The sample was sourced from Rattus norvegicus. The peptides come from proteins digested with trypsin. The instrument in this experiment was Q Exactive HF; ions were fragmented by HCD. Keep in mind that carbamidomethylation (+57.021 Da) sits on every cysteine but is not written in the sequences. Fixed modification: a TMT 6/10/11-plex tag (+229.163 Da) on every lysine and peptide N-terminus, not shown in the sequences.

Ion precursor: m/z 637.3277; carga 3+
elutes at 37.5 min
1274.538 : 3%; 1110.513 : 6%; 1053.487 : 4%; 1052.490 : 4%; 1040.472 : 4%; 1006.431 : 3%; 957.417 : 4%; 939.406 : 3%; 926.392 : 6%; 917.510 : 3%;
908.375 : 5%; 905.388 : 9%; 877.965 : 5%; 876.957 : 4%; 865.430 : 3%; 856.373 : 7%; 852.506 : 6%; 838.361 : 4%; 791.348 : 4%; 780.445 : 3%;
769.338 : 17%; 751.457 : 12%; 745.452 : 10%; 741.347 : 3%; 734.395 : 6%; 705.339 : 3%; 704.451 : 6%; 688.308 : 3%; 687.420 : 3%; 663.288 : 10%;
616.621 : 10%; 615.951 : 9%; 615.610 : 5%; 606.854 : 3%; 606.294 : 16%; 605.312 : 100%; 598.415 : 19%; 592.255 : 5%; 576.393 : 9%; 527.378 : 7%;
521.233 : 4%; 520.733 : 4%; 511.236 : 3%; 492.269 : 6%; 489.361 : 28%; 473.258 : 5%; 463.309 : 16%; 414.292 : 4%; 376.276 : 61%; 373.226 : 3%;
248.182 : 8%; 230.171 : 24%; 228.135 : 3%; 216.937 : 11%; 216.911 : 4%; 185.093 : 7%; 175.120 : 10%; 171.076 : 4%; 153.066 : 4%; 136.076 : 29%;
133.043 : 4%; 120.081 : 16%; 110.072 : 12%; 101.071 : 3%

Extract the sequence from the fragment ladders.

Since the precursor at m/z 637.3277 has charge 3+, its neutral mass is 1908.961 Da.

Series: y; read from: C-terminus; start: water plus a proton (19.018):
y1 376.276: +357.258 = K(+229.16)
y2 489.361: +113.085 = L/I
y4 751.457: +262.096 = a gap that could be D + F, or M + M
y5 852.506: +101.049 = T
From the last y ion to the whole peptide (MH+): 1057.46 = a gap, left open

Reading the b ions from the N-terminus, with a proton (1.007) as the start:
b(n) 769.338: +768.331 = a gap, left open
b(n) 856.373: +87.035 = S
b(n) 957.417: +101.044 = T
b(n) 1274.538: +317.121 = a gap that could be M + W
Beyond the last b ion, up to the whole peptide (MH+, less water): 617.42 = a gap, left open

b 957.417 plus y 852.506 differs from the neutral mass plus two protons by 101.05 = T
b 1274.538 plus y 751.457 differs from the neutral mass plus two protons by 115.02 = D
b 1274.538 plus y 489.361 differs from the neutral mass plus two protons by 147.08 = F

Combined: <768.331>STTTDFLK. These steps give only the mass of each gap. Read L as L or I.

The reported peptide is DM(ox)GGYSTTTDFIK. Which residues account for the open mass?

Gap 768.331 -> (tmt)-DM(ox)GGY (768.332)
Whole peptide: calculated 1908.954 Da, measured 1908.961.

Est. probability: 99%
Peak annotations: imm. F = 120.081, imm. Y = 136.076, cleaved tag = 230.171, y1 = 376.276, y2 = 489.361, b5-64 = 705.339, a5 = 741.347, y4 = 751.457, b5 = 769.338, b6-18 = 838.361, y5 = 852.506, b6 = 856.373, b7-18 = 939.406, b7 = 957.417, b10 = 1274.538